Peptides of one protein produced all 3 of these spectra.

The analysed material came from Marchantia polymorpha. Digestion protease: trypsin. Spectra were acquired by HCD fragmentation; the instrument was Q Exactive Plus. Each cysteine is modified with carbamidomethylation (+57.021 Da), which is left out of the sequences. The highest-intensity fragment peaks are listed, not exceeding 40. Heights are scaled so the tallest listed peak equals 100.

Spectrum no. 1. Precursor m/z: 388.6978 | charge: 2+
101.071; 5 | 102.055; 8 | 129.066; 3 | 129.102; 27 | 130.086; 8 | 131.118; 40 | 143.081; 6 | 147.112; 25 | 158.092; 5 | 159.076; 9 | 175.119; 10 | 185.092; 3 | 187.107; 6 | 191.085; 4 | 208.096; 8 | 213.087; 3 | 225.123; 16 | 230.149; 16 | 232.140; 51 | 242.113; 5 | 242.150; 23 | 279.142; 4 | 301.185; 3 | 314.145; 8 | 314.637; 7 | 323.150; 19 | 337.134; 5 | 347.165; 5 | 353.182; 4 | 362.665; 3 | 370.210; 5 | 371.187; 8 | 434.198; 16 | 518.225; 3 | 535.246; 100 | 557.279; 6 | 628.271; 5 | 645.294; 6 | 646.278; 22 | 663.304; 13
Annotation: Q immonium (101.071), y_1-NH3 (158.092), y_1 (175.119), b_2-NH3 (225.123), y_2 (232.140), b_2 (242.150), y_6-H2O(2+) (323.150), y_3 (347.165), y_4 (434.198), y_5 (535.246), y_6-H2O (645.294), y_6-NH3 (646.278), y_6 (663.304)
Ranked matches:
#1 LQTSDGR [99%]

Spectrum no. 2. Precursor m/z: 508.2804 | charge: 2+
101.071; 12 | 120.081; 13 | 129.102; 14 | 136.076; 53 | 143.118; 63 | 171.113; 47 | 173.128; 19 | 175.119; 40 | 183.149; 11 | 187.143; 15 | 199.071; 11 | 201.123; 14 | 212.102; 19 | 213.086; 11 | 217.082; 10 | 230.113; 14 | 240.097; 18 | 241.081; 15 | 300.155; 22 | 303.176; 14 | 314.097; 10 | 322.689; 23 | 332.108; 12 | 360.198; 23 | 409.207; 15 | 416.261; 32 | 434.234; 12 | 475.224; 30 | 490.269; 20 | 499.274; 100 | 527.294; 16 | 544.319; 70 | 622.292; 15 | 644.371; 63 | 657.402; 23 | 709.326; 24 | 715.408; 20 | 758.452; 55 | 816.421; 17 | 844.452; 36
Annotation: a_1 (101.071), y_1 (175.119), a_2 (230.113), b_2-H2O (240.097), b_2-NH3 (241.081), y_2 (303.176), y_3 (416.261), parent-H2O(2+) (499.274), y_4-NH3 (527.294), y_4 (544.319), y_5 (657.402), y_6 (758.452)
Ranked matches:
#1 QETIQLQR [99%]

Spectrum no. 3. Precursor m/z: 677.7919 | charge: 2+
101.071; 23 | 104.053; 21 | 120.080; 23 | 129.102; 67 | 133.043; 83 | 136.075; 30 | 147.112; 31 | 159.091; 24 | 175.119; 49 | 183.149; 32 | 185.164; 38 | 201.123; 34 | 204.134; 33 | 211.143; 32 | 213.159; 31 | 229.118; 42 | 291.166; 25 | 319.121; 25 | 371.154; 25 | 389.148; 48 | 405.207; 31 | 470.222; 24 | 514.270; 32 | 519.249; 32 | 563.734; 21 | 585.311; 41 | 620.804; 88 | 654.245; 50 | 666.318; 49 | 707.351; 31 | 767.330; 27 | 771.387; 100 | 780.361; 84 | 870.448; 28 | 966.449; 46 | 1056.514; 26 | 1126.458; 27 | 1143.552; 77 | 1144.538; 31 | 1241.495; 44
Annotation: F immonium (120.080), y_1-H2O (129.102), C(cam) immonium (133.043), y_1 (147.112), W immonium (159.091), a_2 (201.123), y_2 (204.134), b_2 (229.118), y_3 (291.166), b_3 (389.148), y_4 (405.207), y_5 (519.249), y_9(2+) (563.734), y_6 (666.318), y_7 (780.361), y_8 (966.449), y_9 (1126.458), y_10 (1241.495)
Ranked matches:
#1 IDCWNFNNSGK [90%]
Probably mixed in: IPSGEVWAGNPAR, charge 2, m/z 677.35; its peaks: y_1 (175.119), b_2 (211.143), y_5 (514.270), y_6 (585.311), y_7 (771.387), y_8 (870.448), y_10 (1056.514), y_11 (1143.552)

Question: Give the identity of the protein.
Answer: C2 domain-containing protein (AXG93_4332s1260, A0A176W2E8).

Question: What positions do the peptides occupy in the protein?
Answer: IDCWNFNNSGK (263-273), QETIQLQR (294-301), LQTSDGR (526-532).

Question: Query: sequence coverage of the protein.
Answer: covered=26; length=587 residues; coverage=4%